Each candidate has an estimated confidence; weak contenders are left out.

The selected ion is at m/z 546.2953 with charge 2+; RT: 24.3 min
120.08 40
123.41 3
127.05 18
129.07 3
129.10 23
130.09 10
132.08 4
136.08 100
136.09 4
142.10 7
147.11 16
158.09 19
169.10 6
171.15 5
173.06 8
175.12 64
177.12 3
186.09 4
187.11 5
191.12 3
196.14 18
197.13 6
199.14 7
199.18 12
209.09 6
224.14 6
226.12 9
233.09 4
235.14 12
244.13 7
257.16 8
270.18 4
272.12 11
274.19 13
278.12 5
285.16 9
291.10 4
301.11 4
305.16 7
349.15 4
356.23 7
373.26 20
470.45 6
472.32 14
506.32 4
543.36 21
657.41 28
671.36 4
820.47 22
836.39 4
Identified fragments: Y immonium = 136.08; y1-NH3 = 158.09; internal VV-CO = 171.15; b2 = 173.06; y1 = 175.12; internal NA = 186.09; internal VV = 199.14; a3 = 244.13; y2-NH3 = 257.16; internal AVV = 270.18; b3 = 272.12; y2 = 274.19; internal NAV = 285.16; internal YNA = 349.15; y3-NH3 = 356.23; y3 = 373.26; y4 = 472.32; y5 = 543.36; y6 = 657.41; y7 = 820.47
Rank 1: GDVYNAVVVR
Match probability: 0.99
PTMs: none
Theoretical neutral mass: 1090.5771 Da
Explained intensity: 59%
Bonds covered: 8 of 9
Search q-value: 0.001
Order not shown by the fragments: G1-D2

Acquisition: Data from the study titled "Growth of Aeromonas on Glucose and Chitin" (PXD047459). Species listed for the study: Aeromonas bestiarum and Aeromonas rivuli. The sample: strain: DSM 13956; material: culture supernatant (secretome); medium: M9 minimal medium with amorphous chitin 0.5 g/L. Protease used: trypsin. Which instrument and fragmentation? Q Exactive HF and HCD.